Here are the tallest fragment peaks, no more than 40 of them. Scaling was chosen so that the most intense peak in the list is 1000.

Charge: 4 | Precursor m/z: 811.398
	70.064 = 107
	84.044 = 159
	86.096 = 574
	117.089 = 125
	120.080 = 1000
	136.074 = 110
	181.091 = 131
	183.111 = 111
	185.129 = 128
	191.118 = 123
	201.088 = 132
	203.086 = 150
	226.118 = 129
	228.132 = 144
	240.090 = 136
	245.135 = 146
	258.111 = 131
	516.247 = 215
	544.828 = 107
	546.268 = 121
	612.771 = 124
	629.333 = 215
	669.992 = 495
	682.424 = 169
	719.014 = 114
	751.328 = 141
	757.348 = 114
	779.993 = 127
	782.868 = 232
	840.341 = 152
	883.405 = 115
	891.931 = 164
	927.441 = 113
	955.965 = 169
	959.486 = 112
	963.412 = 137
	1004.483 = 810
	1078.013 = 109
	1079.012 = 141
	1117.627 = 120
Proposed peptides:
  LAAMEIMAEQFPGAFAGYSLQVMESHQASK - 0.90
PTMs: none; Theoretical neutral mass: 3241.5246 Da; Bonds covered: 9 of 29; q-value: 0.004; Neutral mass: 3241.563 Da; Specificity: one end was not made by the enzyme; Stretches of unproven order: L1-A2, A3-E5, M7-Q10, F15-A16, G17-K30
Annotation: F immonium at 120.080, y19++ at 1004.483, L/I immonium at 86.096, y19+++ at 669.992, y14++ at 782.868, b5 at 516.247, b6 at 629.333, y18++ at 955.965, y16++ at 891.931, E-H2O immonium at 84.044, int. AM at 203.086, int. QV at 228.132, int. AE at 201.088, int. PGA at 226.118, b2 at 185.129, y16-NH3++ at 883.405, y20+++ at 719.014, y17++ at 927.441, Y immonium at 136.074, y20++ at 1078.013, P immonium at 70.064

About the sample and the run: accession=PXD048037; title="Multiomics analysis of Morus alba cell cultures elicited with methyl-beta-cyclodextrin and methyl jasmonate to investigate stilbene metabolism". The analysed material came from Morus alba. Sample conditions: material: suspension culture cells; extract: total protein, phenol extraction, tryptic digest; treatment: control (unelicited); time: 72 h. Proteolytic enzyme: trypsin. Mass spectrometer 6550 iFunnel Q-TOF LC/MS, fragmentation CID.